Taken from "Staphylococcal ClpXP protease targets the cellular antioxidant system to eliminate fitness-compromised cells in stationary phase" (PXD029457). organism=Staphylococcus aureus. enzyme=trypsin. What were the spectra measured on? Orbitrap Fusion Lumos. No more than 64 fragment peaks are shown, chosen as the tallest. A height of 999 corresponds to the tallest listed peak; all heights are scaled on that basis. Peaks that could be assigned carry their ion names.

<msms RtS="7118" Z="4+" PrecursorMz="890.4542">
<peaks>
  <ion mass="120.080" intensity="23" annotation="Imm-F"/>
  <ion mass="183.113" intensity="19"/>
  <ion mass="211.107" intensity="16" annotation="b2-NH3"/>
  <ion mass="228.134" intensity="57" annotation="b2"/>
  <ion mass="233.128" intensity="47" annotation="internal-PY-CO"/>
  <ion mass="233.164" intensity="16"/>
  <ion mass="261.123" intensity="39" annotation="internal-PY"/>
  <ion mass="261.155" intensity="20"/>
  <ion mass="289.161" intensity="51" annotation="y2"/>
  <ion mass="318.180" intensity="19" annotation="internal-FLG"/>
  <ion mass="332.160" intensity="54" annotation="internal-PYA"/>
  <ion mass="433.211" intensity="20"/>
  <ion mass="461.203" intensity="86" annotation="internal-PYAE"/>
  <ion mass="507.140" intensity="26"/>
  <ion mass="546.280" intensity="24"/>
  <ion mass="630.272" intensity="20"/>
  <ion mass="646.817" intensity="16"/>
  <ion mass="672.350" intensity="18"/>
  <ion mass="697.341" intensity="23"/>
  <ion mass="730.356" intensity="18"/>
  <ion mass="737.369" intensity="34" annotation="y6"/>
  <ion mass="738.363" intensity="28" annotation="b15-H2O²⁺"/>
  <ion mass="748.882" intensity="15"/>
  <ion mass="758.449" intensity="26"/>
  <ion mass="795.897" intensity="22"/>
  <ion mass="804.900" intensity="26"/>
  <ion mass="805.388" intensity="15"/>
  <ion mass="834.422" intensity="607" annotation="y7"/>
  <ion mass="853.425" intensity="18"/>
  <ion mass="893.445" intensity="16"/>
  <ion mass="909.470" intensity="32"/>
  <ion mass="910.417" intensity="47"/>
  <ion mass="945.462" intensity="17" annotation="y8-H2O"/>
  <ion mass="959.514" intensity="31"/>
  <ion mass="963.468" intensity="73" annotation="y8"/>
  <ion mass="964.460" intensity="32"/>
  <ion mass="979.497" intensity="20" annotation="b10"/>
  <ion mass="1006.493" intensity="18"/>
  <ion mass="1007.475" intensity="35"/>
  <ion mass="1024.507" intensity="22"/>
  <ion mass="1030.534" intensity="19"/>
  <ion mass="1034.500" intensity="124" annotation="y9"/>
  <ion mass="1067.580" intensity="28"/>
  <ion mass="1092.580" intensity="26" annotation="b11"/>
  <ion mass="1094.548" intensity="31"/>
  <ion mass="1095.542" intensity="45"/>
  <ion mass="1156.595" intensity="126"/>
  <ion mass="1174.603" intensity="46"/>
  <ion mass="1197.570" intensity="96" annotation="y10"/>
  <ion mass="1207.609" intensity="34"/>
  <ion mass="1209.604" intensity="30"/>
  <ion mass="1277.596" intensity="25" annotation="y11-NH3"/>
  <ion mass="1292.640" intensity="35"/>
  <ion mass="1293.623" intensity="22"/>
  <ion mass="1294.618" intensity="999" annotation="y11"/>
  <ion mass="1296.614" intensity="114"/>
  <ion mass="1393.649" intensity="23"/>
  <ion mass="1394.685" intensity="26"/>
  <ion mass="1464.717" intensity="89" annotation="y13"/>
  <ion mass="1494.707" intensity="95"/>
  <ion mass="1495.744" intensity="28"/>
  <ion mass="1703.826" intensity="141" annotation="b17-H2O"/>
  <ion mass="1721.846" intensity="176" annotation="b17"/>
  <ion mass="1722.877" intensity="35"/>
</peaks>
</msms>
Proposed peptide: INTTGGQIHGITQDGLDIFLGIPYAEPPVHDNR
How sure: probable
Other possibilities: none close
Mods: none
Theoretical neutral mass: 3557.7903 Da
Precursor mass error: -0.7 ppm
Matched intensity: 68%
Residues whose order the peaks leave open: I1-N2, T3-G10, T12-D17, I18-L20, G21-I22, P28-D31, N32-R33